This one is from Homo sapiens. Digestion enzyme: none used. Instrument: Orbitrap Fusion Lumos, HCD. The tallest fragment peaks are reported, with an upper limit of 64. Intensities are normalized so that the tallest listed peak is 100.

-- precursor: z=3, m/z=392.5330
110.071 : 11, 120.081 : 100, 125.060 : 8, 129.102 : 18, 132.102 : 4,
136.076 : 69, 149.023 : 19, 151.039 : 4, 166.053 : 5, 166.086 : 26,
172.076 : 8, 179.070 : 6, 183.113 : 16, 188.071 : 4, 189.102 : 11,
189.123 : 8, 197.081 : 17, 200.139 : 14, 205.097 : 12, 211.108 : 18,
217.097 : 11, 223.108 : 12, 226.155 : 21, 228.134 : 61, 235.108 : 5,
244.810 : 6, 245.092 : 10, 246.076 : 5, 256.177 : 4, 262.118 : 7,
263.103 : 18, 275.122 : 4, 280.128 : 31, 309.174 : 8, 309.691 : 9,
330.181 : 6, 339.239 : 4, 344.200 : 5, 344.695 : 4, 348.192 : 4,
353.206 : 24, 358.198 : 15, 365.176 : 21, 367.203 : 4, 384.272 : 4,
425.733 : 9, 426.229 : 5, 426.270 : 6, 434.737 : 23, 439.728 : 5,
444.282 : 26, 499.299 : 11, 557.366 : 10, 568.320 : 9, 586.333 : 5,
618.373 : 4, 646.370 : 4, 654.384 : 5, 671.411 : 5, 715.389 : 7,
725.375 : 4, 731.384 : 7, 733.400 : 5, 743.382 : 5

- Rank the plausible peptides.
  {"RVKDFSYNF": "99%"}

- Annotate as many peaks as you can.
  120.081 = b2-17(2+); 136.076 = imm Y; 166.086 = y1; 256.177 = b2; 262.118 = y2-18; 263.103 = y2-17; 280.128 = y2; 358.198 = b6-18(2+); 367.203 = b6(2+); 384.272 = b3; 439.728 = b7-18(2+); 499.299 = b4; 618.373 = a5; 646.370 = b5; 715.389 = b6-18; 733.400 = b6